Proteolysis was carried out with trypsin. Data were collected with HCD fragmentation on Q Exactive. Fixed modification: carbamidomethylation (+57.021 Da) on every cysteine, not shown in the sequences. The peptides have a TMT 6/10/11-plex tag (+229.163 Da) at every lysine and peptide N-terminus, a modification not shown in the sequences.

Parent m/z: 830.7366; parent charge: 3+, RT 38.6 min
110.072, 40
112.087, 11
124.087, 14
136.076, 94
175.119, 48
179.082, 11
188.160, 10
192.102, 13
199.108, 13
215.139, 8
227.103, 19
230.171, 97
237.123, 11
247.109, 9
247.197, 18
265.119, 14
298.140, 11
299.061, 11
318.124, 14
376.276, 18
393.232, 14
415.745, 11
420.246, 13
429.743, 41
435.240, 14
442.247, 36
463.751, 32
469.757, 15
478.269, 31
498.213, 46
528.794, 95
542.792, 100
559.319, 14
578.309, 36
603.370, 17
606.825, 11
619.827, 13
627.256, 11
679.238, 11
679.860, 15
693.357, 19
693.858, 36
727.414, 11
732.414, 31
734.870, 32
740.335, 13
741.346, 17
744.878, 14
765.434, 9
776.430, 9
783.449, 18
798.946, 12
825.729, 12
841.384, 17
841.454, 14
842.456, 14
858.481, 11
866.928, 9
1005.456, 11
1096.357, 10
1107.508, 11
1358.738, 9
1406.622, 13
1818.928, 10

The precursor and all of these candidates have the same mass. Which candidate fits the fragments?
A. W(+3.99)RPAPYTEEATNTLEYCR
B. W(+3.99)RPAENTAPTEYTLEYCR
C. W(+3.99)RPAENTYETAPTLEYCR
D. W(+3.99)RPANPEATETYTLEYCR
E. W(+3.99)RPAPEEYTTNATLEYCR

Answer D: W(+3.99)RPANPEATETYTLEYCR.

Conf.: 90%
Marked peaks:
mz,ion
175.119,y1
498.213,y3
627.256,y4
740.335,y5
841.384,y6
1406.622,y11
420.246,b1
858.481,b5
429.743,b5++
478.269,b6++
542.792,b7++
578.309,b8++
693.357,b10++
318.124,y2-NH3
559.319,b2-NH3
727.414,b4-NH3
841.454,b5-NH3
469.757,b6-NH3++
619.827,b9-H2O++
734.870,b11-H2O++
866.928,b13-H2O++
199.108,int PE-CO
215.139,int TL
227.103,int PE
237.123,int TY-CO
247.109,int TY-H2O
265.119,int TY
298.140,int PEA
112.087,imm. R-NH3
136.076,imm. Y
230.171,intact tag
842.456,b5-NH3 isotope